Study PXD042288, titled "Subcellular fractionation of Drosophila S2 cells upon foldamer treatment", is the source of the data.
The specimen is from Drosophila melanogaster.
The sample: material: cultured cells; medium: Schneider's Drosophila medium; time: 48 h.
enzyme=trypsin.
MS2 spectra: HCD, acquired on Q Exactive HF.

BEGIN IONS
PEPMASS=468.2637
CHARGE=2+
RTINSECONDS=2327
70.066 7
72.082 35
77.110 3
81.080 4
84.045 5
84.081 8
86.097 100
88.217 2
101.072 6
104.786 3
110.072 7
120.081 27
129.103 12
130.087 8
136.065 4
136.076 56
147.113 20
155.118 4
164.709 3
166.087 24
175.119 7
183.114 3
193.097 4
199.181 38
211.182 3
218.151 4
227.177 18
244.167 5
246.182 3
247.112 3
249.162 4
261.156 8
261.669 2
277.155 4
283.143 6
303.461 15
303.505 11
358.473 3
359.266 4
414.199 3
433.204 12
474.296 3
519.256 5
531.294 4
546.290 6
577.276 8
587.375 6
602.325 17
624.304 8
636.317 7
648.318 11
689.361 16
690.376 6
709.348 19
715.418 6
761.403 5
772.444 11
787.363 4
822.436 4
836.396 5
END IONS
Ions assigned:
147.113,y1 +K
261.156,y2 +N
433.204,y4 +GD
546.290,y5 +L
709.348,y6 +Y
822.436,y7 +L
227.177,b2 +IL
129.103,y1-H2O
130.087,y1-NH3
199.181,a2
249.162,internal-LY-CO
277.155,internal-LY
84.081,immonium K-NH3
86.097,immonium L/I
136.076,immonium Y
Putative peptide: ILYLGDNK
Chance of being right: 99%
Formula: C43H70N10O13
Monoisotopic mass: 934.5124 Da
Precursor error: +0.5 ppm
Intensity explained: 49%
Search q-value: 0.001
Organism: Drosophila melanogaster